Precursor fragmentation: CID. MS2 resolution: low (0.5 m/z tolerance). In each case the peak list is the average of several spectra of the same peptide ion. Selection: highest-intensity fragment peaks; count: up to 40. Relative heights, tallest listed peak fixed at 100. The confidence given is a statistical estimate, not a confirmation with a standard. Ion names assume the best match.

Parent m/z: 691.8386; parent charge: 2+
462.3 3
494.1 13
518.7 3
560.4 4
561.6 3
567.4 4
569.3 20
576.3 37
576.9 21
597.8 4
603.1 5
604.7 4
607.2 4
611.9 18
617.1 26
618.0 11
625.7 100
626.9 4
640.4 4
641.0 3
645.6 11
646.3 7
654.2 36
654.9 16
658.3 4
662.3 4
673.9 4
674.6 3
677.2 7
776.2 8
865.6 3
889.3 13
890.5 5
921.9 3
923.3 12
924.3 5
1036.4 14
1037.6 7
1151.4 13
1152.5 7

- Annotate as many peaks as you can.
  625.7: b12²⁺, 576.3: b11²⁺, 654.2: b13²⁺, 1036.4: b10, 494.1: b5, 889.3: y9, 1151.4: b11, 923.3: b9, 776.2: b8, 1152.5: b11 iso1, 1037.6: b10 iso1, 924.3: b9 iso1, 607.2: y6, 662.3: b7

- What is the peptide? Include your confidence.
  LHGGEPANFLDVGG, 99%

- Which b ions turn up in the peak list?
  b5, b7, b8, b9, b10, b11, b12 and b13.

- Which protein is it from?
  Succinate--CoA ligase [ADP-forming] subunit beta (sucC, P0A836), residues 278 to 291.

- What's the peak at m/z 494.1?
  The ion b5 accounts for m/z 494.1: the first 5 residues (LHGGE), charge 1+.